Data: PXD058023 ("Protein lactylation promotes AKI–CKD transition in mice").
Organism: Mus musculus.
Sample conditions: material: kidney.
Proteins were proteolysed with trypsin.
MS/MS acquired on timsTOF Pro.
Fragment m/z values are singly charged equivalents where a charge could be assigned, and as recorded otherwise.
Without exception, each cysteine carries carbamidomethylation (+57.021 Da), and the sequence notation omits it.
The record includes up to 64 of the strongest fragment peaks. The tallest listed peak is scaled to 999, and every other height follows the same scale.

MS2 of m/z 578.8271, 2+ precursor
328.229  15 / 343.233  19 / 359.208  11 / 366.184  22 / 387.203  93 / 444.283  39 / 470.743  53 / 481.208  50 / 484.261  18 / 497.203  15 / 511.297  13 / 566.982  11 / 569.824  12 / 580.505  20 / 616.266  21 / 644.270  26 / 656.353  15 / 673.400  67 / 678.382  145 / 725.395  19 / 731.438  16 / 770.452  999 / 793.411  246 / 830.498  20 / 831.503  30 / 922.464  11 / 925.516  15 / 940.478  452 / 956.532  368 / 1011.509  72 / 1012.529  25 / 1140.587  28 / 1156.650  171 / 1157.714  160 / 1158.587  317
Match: SLWPQIK[Lactyl]GR
Assignment confidence: likely, 75%
Neutral mass: 1155.640 Da
Assignments: 359.208 is a3, 387.203 is b3, 484.261 is b4, 569.824 is p-H2O 2+, 673.400 is y5, 725.395 is b6, 770.452 is y6, 925.516 is b7, 956.532 is y7, 1156.650 is p